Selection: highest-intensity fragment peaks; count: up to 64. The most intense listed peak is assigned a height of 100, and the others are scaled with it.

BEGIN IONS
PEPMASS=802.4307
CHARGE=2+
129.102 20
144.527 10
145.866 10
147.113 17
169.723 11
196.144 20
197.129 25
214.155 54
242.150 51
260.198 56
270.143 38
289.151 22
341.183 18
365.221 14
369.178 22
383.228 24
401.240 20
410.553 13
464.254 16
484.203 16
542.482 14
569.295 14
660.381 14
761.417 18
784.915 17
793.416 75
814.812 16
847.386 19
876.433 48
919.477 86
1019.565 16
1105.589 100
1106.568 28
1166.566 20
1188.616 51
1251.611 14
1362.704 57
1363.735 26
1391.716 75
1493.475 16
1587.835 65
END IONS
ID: QLGSLSVSAKEEDIK, 90%
Modifications: none
Theoretical neutral mass: 1602.8465 Da
Precursor mass error: +0.2 ppm
Backbone bonds with an ion: 6 of 14
Protein match: Maternal protein exuperantia (LOC113506357, A0A7E5WWX7)
Measured neutral mass: 1602.847 Da
Fragment ions: 129.102 [y1-H2O] | 147.113 [y1] | 214.155 [a2] | 242.150 [b2] | 260.198 [y2] | 369.178 [b4-NH3] | 569.295 [b6-NH3] | 761.417 [y6] | 793.416 [precursor-H2O++] | 919.477 [y8] | 1105.589 [y10] | 1362.704 [y13]

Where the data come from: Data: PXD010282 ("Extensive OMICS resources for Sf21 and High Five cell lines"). Species listed for the study: Spodoptera frugiperda and Trichoplusia ni. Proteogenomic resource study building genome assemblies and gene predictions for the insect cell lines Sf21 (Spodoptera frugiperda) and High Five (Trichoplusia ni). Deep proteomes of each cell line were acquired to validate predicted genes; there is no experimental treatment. The digesting enzyme was trypsin. Charge deconvolution was applied to those fragments whose charge was readable.